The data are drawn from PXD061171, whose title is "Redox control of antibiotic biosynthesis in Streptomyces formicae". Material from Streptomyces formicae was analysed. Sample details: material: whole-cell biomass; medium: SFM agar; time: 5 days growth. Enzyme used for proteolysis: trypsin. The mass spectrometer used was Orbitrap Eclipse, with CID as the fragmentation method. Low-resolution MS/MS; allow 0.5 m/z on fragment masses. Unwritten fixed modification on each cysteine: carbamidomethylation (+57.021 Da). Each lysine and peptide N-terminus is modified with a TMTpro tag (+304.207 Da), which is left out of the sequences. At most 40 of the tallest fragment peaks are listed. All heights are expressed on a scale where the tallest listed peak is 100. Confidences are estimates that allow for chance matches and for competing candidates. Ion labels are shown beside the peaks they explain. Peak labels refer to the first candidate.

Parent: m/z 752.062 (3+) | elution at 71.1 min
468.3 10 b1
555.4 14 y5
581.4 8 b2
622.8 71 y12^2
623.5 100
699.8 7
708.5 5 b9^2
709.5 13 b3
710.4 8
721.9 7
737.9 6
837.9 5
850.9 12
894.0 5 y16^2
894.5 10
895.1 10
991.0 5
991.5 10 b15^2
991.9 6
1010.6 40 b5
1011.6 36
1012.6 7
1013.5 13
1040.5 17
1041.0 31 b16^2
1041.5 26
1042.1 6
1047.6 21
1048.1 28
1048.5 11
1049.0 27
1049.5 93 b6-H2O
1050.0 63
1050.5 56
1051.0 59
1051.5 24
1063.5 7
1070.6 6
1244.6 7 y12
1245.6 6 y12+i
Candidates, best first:
  YLQWDGTSCAGRPLAVR | very strong, 99%
Intensity explained: 35% | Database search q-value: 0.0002 | Organism: Streptomyces formicae | Measured neutral mass: 2253.164 Da